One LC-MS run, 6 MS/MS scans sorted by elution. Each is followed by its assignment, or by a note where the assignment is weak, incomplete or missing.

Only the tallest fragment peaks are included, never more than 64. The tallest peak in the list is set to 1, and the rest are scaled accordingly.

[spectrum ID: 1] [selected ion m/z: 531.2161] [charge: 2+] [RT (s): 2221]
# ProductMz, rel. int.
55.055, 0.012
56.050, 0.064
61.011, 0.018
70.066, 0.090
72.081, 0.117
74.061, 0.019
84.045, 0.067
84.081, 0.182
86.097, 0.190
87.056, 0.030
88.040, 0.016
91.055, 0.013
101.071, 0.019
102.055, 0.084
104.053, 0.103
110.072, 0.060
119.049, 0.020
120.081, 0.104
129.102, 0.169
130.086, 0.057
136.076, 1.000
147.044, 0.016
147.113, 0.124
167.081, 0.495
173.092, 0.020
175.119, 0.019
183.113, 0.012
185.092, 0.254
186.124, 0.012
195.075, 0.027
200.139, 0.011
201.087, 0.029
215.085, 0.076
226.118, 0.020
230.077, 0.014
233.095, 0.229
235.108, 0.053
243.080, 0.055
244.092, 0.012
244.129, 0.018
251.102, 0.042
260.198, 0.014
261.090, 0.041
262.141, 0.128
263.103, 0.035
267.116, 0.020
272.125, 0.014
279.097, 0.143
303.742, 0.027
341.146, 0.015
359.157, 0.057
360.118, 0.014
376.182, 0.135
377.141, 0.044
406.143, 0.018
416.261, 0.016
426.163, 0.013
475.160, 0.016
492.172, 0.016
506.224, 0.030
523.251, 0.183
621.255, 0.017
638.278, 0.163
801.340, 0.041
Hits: {"EMYDFNDK": "confident, 99%"}
Peak assignments: 136.076 -> imm. Y | 233.095 -> a2 | 523.251 -> y4 | 84.081 -> imm. K-NH3 | 129.102 -> y1-H2O | 638.278 -> y5 | 279.097 -> int. YD | 376.182 -> y3 | 262.141 -> y2 | 147.113 -> y1 | 120.081 -> imm. F | 104.053 -> imm. M | 102.055 -> a1 | 84.045 -> imm. E-H2O | 359.157 -> y3-NH3 | 130.086 -> y1-NH3 | 243.080 -> b2-H2O | 235.108 -> int. DF-CO | 251.102 -> int. YD-CO | 801.340 -> y6 | 261.090 -> b2 | 263.103 -> int. DF | 87.056 -> imm. N | 506.224 -> y4-NH3 | 406.143 -> b3-H2O | 244.129 -> y2-H2O | 621.255 -> y5-NH3 | 492.172 -> int. DFND | 88.040 -> imm. D | 230.077 -> int. ND | 426.163 -> int. YDF

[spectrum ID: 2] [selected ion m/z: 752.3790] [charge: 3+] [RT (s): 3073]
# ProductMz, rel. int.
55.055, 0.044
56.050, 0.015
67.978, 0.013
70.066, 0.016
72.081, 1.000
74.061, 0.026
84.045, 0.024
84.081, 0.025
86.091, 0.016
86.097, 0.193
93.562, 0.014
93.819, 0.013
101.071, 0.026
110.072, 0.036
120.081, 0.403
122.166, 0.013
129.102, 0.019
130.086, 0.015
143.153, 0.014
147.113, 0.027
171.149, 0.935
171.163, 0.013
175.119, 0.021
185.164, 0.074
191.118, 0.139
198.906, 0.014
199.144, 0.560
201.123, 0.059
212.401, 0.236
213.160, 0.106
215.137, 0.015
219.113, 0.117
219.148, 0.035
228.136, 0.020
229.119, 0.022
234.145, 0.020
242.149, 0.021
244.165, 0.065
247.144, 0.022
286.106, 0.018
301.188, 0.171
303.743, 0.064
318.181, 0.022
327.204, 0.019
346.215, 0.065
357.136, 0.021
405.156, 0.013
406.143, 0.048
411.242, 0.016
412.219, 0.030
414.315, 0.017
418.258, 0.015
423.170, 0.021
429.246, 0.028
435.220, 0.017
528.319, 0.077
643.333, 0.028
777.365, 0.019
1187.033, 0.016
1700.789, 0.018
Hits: {"VVFATDSAEEHALEIDVQGPK": "fairly confident, 90%"}
Peak assignments: 72.081 -> imm. V | 171.149 -> a2 | 199.144 -> b2 | 120.081 -> imm. F | 86.097 -> imm. L/I | 301.188 -> y3 | 191.118 -> int. FA-CO | 219.113 -> int. FA | 528.319 -> y5 | 244.165 -> y2 | 346.215 -> b3 | 201.123 -> int. ID-CO | 110.072 -> imm. H | 219.148 -> int. VF-CO | 412.219 -> y4-NH3 | 429.246 -> y4 | 643.333 -> y6 | 147.113 -> y1 | 74.061 -> y1++ | 101.071 -> imm. Q | 84.081 -> imm. K-NH3 | 84.045 -> imm. E-H2O | 318.181 -> int. VFA | 247.144 -> int. VF | 229.119 -> int. ID | 228.136 -> int. VQ | 129.102 -> y1-H2O | 70.066 -> imm. P | 130.086 -> y1-NH3

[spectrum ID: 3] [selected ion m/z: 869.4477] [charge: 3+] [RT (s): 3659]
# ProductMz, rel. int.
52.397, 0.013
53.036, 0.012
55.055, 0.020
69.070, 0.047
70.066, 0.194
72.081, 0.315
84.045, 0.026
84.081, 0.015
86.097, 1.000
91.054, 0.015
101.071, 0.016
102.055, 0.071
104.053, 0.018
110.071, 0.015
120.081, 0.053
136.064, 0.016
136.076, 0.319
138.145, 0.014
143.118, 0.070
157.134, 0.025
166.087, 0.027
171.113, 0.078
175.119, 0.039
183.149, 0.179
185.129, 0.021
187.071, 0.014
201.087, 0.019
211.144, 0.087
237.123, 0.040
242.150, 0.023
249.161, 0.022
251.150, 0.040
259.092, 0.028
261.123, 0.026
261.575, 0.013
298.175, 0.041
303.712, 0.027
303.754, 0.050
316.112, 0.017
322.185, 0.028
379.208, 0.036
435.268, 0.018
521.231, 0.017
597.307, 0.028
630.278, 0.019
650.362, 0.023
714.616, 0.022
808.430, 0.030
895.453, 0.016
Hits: {"LHQFAEEEGIAIYPISGTGSAIFR": "fairly confident, 90%"}
Peak assignments: 86.097 -> imm. L/I | 136.076 -> imm. Y | 70.066 -> imm. P | 183.149 -> int. PI-CO | 211.144 -> int. PI | 171.113 -> int. GI | 102.055 -> imm. E | 143.118 -> int. GI-CO | 120.081 -> imm. F | 298.175 -> int. PIS | 251.150 -> b2 | 175.119 -> y1 | 379.208 -> b3 | 808.430 -> y8 | 597.307 -> b5 | 259.092 -> int. EE | 322.185 -> y2 | 84.045 -> imm. E-H2O | 261.123 -> int. YP | 157.134 -> int. IA-CO | 650.362 -> y6 | 242.150 -> int. GIA | 185.129 -> int. IA | 201.087 -> int. AE | 435.268 -> y3 | 316.112 -> int. EEG | 521.231 -> b9++ | 101.071 -> imm. Q | 895.453 -> y9 | 110.071 -> imm. H | 187.071 -> int. EG

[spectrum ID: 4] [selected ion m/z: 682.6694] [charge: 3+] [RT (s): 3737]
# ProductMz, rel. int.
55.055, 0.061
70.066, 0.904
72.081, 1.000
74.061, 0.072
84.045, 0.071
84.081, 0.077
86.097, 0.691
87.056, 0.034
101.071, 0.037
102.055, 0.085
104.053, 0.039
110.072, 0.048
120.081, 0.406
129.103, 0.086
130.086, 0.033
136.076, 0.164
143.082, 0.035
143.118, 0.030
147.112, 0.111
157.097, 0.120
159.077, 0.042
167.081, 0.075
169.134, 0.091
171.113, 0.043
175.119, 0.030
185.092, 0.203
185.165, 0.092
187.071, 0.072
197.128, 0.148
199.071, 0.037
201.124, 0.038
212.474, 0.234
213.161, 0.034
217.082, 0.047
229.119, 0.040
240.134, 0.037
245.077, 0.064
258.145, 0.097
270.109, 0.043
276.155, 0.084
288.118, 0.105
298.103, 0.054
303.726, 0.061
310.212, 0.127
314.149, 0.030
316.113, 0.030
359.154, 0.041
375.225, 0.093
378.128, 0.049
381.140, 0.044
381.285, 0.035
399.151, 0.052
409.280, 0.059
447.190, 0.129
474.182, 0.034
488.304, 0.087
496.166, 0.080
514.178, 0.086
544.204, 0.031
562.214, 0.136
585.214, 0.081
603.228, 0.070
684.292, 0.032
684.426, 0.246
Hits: {"EDATDAVPSFDDVPVLVEK": "fairly confident, 90%"}
Peak assignments: 72.081 -> imm. V | 70.066 -> imm. P | 86.097 -> imm. L/I | 120.081 -> imm. F | 684.426 -> y6 | 185.092 -> int. PS | 197.128 -> int. VP | 562.214 -> int. PSFDD | 447.190 -> int. PSFD | 310.212 -> int. PVL | 157.097 -> int. PS-CO | 147.112 -> y1 | 288.118 -> a3 | 258.145 -> y2-H2O | 375.225 -> y3 | 185.165 -> int. VL-CO | 169.134 -> int. VP-CO | 488.304 -> y4 | 129.103 -> y1-H2O | 514.178 -> b5-H2O | 102.055 -> a1 | 276.155 -> y2 | 585.214 -> b6-H2O | 84.081 -> imm. K-NH3 | 167.081 -> int. PS-H2O | 74.061 -> y1++ | 187.071 -> int. DA | 84.045 -> imm. E-H2O | 603.228 -> b6 | 245.077 -> b2 | 409.280 -> int. VPVL | 298.103 -> b3-H2O | 399.151 -> b4-H2O | 378.128 -> int. FDD | 217.082 -> a2 | 171.113 -> int. AV | 159.077 -> int. DA-CO | 359.154 -> int. ATDA | 229.119 -> int. VE | 201.124 -> int. VE-CO | 213.161 -> int. VL | 130.086 -> y1-NH3 | 684.292 -> b7-H2O | 143.118 -> int. AV-CO | 316.113 -> b3

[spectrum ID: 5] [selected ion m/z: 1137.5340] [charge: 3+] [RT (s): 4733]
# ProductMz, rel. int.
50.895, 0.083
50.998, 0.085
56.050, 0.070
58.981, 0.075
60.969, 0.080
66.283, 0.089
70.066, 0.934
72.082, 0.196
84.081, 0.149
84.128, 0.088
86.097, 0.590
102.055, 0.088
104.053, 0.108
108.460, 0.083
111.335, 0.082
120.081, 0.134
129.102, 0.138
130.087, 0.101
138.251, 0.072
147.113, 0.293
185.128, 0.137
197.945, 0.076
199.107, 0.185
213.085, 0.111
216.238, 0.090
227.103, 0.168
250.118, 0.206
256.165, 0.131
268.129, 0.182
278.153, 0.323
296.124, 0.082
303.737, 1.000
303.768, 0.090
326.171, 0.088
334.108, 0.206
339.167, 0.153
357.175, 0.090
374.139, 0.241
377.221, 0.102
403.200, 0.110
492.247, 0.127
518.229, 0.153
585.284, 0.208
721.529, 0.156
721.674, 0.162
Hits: {"ALAM[Oxidation]DPDIMLFDEPTSALDPEM[Oxidation]VGDVLDVMK": "tentative, 50%", "ALAM[Oxidation]DPDIM[Oxidation]LFDEPTSALDPEMVGDVLDVMK": "doubtful, 35%"}
Peak assignments under the best match: 70.066 -> imm. P | 86.097 -> imm. L/I | 278.153 -> y2 | 147.113 -> y1 | 374.139 -> int. PEM[Oxidation] | 585.284 -> int. PTSALD | 334.108 -> int. AM[Oxidation]D | 72.082 -> imm. V | 199.107 -> int. PT | 227.103 -> int. EP | 518.229 -> b5 | 84.081 -> imm. K-NH3 | 129.102 -> y1-H2O | 185.128 -> b2 | 120.081 -> imm. F | 256.165 -> b3 | 492.247 -> y4 | 213.085 -> int. DP | 403.200 -> b4 | 104.053 -> imm. M | 377.221 -> y3 | 130.087 -> y1-NH3 | 357.175 -> int. PTSA | 326.171 -> int. PDI | 102.055 -> imm. E

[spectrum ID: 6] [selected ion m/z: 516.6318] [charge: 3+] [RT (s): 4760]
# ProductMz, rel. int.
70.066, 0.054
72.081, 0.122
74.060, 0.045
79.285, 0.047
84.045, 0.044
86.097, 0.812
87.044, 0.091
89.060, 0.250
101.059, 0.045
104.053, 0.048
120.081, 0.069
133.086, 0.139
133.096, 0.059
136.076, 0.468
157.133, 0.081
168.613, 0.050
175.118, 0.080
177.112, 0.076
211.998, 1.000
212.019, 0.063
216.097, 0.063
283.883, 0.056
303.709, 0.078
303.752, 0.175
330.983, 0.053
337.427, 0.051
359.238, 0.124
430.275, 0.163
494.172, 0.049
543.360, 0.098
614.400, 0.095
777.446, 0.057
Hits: {"TNLLESIYALALAR": "fairly confident, 90%"}
Peak assignments: 86.097 -> imm. L/I | 136.076 -> imm. Y | 430.275 -> y4 | 359.238 -> y3 | 543.360 -> y5 | 614.400 -> y6 | 175.118 -> y1 | 216.097 -> b2 | 74.060 -> a1 | 84.045 -> imm. E-H2O

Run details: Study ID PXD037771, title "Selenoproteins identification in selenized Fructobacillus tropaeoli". The sample was obtained from Fructobacillus tropaeoli. Recorded for this sample: strain: CRL 2034; material: cell-free extract; medium: MRSf; time: 24 h growth; extract: size-exclusion chromatography selenium peak fraction, trypsin digest. Proteins were cut into peptides with trypsin. Instrument and fragmentation method: Q Exactive HF, HCD.